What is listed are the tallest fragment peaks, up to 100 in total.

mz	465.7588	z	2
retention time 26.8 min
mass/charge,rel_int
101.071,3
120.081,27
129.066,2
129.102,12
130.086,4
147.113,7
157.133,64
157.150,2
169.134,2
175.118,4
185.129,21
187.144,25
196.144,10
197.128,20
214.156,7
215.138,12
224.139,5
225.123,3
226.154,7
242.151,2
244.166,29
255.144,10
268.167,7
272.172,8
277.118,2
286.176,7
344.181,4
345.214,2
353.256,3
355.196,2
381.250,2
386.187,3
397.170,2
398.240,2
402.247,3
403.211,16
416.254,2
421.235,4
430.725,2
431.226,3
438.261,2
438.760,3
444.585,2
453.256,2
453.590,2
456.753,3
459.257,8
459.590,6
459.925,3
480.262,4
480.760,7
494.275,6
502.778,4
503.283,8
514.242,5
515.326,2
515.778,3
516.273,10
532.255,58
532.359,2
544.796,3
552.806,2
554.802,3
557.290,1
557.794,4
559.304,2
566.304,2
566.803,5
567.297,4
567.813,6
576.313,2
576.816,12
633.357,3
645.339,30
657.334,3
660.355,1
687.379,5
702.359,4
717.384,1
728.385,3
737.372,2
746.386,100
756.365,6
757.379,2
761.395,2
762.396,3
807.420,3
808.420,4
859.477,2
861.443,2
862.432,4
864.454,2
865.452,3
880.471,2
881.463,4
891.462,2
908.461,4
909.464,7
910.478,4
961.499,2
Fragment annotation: 175.118 [y1]; 272.172 [y2]; 403.211 [y3]; 532.255 [y4]; 645.339 [y5]; 746.386 [y6]; 859.477 [y7]; 185.129 [b2]; 286.176 [b3]; 255.144 [y2-NH3]; 386.187 [y3-NH3]; 514.242 [y4-H2O]; 421.235 [y7-H2O 2+]; 268.167 [b3-H2O]; 381.250 [b4-H2O]; 157.133 [a2]; 456.753 [p-H2O 2+]; 187.144 [internal IT-CO]; 197.128 [internal IT-H2O]; 215.138 [internal IT]; 344.181 [internal TIE]
Peptide: AITIEMPR
Assignment confidence: very high
Modified residues: none
Mass error: +2.8 ppm
Cleavages seen: 7 of 7
Protein match: Biotin/lipoyl attachment domain-containing protein (Amuc_0947, B2UQP4)
Residues: 2-9
Organism: Akkermansia muciniphila
Measured neutral mass: 929.503 Da
Order taken from the database: none

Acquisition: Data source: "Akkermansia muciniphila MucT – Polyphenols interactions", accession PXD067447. The material is from Akkermansia muciniphila ATCC BAA-835. The sample: strain: MucT (ATCC BAA-835); material: cells; medium: basal medium; treatment: vehicle control; time: 21 h. Enzyme: trypsin. Data were collected with HCD fragmentation on Orbitrap Exploris 480.